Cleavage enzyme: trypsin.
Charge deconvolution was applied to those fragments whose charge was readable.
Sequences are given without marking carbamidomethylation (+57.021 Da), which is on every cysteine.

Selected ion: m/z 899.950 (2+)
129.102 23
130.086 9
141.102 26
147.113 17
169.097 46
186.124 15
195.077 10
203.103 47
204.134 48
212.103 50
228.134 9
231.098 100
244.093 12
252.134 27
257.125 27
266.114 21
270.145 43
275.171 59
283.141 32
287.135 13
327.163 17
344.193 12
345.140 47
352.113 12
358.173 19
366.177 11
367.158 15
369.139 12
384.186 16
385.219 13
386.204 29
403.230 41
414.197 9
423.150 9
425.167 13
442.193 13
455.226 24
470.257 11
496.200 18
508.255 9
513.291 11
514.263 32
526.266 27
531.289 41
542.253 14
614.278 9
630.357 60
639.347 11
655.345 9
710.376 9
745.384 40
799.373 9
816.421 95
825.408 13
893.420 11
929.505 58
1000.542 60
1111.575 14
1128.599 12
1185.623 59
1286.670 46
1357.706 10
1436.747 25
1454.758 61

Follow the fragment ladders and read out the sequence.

At charge 2+, a precursor m/z of 899.950 gives a neutral mass of 1797.885 Da.

y series, C-terminal residue first, counted from water plus a proton (19.018):
y1 147.113: +128.095 = K
y2 204.134: +57.021 = G
y3 275.171: +71.037 = A
y4 403.230: +128.059 = Q
y5 531.289: +128.059 = Q
y6 630.357: +99.068 = V
y7 745.384: +115.027 = D
y8 816.421: +71.037 = A
y9 929.505: +113.084 = L/I
y10 1000.542: +71.037 = A
y11 1128.599: +128.057 = Q
y12 1185.623: +57.024 = G
y13 1286.670: +101.047 = T
y14 1357.706: +71.036 = A
y15 1454.758: +97.052 = P
Remainder from the last y ion to MH+: 344.13 = a stretch that the mass alone does not identify

b ions, from the N-terminus, starting at a proton (1.007):
b2 231.098: +230.091 = perhaps E + T, or M + V (order unknown)
b3 345.140: +114.042 = N
b4 442.193: +97.053 = P
b6 614.278: +172.085 = perhaps A + T (order unknown)

Combined: <230.091>NPATGQALADVQQAGK. These steps give only the mass of each gap. Each L may be isoleucine.

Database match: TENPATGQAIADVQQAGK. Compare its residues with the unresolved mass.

230.091 = TE (calculated 230.090)
Peptide mass: 1797.886 Da (calculated).

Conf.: 99%
Fragment annotation:
- y1-H2O, 129.102
- y1-NH3, 130.086
- int. PA-CO, 141.102
- y1, 147.113
- int. PA, 169.097
- y2-H2O, 186.124
- a2, 203.103
- y2, 204.134
- int. NP, 212.103
- int. VQ, 228.134
- b2, 231.098
- int. EN, 244.093
- int. PAT-H2O, 252.134
- int. QQ, 257.125
- int. PAT, 270.145
- y3, 275.171
- int. NPA, 283.141
- int. TGQ, 287.135
- int. PATG, 327.163
- b3, 345.140
- int. ATGQ, 358.173
- int. NPAT, 384.186
- y4-H2O, 385.219
- y4-NH3, 386.204
- y4, 403.230
- a4, 414.197
- b4-NH3, 425.167
- b4, 442.193
- int. PATGQ, 455.226
- b5-NH3, 496.200
- y5-NH3, 514.263
- int. PATGQA, 526.266
- y5, 531.289
- b6, 614.278
- y6, 630.357
- y7, 745.384
- y8, 816.421
- y9, 929.505
- y10, 1000.542
- y11-NH3, 1111.575
- y11, 1128.599
- y12, 1185.623
- y13, 1286.670
- y14, 1357.706
- y15-H2O, 1436.747
- y15, 1454.758